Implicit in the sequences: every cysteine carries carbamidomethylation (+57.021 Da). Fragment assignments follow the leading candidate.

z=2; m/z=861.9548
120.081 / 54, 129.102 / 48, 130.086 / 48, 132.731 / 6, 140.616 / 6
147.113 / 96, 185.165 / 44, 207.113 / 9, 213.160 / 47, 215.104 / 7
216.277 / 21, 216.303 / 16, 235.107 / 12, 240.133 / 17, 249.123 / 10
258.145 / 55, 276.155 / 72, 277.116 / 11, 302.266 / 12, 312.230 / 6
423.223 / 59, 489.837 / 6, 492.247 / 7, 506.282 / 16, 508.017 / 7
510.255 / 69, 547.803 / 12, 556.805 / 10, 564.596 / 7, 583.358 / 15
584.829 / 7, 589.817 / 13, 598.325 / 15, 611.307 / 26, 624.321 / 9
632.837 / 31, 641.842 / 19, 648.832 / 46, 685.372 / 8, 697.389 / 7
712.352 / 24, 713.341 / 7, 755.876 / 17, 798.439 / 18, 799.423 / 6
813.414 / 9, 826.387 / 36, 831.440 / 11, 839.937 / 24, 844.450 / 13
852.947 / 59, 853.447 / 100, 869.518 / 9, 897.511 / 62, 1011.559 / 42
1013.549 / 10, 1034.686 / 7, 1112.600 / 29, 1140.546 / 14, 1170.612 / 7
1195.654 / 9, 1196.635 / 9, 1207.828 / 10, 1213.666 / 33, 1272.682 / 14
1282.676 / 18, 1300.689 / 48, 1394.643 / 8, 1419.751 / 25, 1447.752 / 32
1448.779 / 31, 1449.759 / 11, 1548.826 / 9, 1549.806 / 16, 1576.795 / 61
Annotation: 147.113 = y1, 276.155 = y2, 423.223 = y3, 510.255 = y4, 611.307 = y5, 712.352 = y6, 826.387 = y7, 1140.546 = y10, 648.832 = y11++, 755.876 = y13++, 213.160 = b2, 312.230 = b3, 583.358 = b5, 697.389 = b6, 798.439 = b7, 897.511 = b8, 1011.559 = b9, 506.282 = b9++, 1112.600 = b10, 556.805 = b10++, 1213.666 = b11, 1300.689 = b12, 1447.752 = b13, 1576.795 = b14, 129.102 = y1-H2O, 130.086 = y1-NH3, 258.145 = y2-H2O, 492.247 = y4-H2O, 1394.643 = y12-NH3, 547.803 = b10-H2O++, 1195.654 = b11-H2O, 1196.635 = b11-NH3, 598.325 = b11-H2O++, 1282.676 = b12-H2O, 641.842 = b12-H2O++, 185.165 = a2, 869.518 = a8, 1272.682 = a12, 1419.751 = a13, 852.947 = precursor-H2O++, 853.447 = precursor-NH3++, 207.113 = SF-CO internal, 215.104 = VD internal, 235.107 = SF internal, 249.123 = FE-CO internal, 277.116 = FE internal, 120.081 = immonium F
Best match: VLVDRNTVNTTSFEK (0.99)
Precursor error: +0.1 ppm | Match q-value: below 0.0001 | From protein: Photosystem I P700 chlorophyll a apoprotein A1 (psaA, D1J7A3) | Position in protein: 12-26 | Taxon: Ectocarpus siliculosus | Order taken from the database: V1-L2

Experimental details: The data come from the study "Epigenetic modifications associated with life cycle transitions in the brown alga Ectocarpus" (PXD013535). The sample is from Ectocarpus siliculosus. Sample details: strain: Ec32; material: histones from isolated nuclei; extract: acid-extracted histones, SDS-PAGE gel band, protease digest. Proteolysis: trypsin. Acquired on Q Exactive HF-X with HCD.